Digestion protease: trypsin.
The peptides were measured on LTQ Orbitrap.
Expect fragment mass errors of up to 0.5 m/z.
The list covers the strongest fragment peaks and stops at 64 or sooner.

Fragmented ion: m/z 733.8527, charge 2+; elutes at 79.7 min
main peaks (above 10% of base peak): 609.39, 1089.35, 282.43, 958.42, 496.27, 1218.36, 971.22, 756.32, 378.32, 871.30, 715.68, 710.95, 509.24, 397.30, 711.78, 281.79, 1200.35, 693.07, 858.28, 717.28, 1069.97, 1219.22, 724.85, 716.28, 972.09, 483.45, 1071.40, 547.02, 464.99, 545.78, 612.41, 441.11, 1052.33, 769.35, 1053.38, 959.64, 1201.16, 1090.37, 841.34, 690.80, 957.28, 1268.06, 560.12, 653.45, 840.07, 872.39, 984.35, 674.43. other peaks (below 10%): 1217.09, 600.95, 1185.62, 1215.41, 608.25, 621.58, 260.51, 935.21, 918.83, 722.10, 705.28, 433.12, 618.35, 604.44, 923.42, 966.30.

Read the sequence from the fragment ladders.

A neutral mass of 1465.691 Da follows from the precursor at m/z 733.8527 with charge 2+.

The y series is read from the C-terminus and starts from water plus a proton (19.018):
y? 282.43: +263.41 = a gap, not read here
y? 397.30: +114.87 = D
y? 496.27: +98.97 = V
y? 609.39: +113.12 = L/I
y? 756.32: +146.93 = F
y? 871.30: +114.98 = D
y? 958.42: +87.12 = S
y? 1089.35: +130.93 = M
y? 1218.36: +129.01 = E
From the last y ion up to MH+: 248.34 = a mass that would fit F + T, or M(+15.99) + T

Start at 1.007 (a proton) and follow the b series from the N-terminus:
b? 378.32: +377.31 = a gap, not read here
b? 509.24: +130.92 = M
b? 858.28: +349.04 = a mass that would fit W + Y
b? 971.22: +112.94 = L/I
b? 1185.62: +214.40 = a mass that would fit D + V, or L/I + T
From the last b ion up to MH+ less water: 263.07 = a gap, not read here

Sequence with mass gaps: <248.34>EMSDFLVD<263.41>. L is written for L/I.

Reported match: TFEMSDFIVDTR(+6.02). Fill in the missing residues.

Gap 248.34 -> TF (248.116)
Gap 263.41 -> TR(+6.02) (263.169)
The whole peptide comes to 1465.685 Da, against 1465.691 measured.

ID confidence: 99%
Ions assigned:
282.43 → y2+
397.30 → y3+
496.27 → y4+
609.39 → y5+
756.32 → y6+
871.30 → y7+
958.42 → y8+
1089.35 → y9+
1218.36 → y10+
378.32 → b3+
509.24 → b4+
858.28 → b7+
971.22 → b8+
1185.62 → b10+
1071.40 → y9-H2O+
693.07 → b6-H2O+
1052.33 → b9-H2O+
724.85 → precursor-H2O++
872.39 → y7+ 13C
972.09 → b8+ 13C
1090.37 → y9+ 13C
1219.22 → y10+ 13C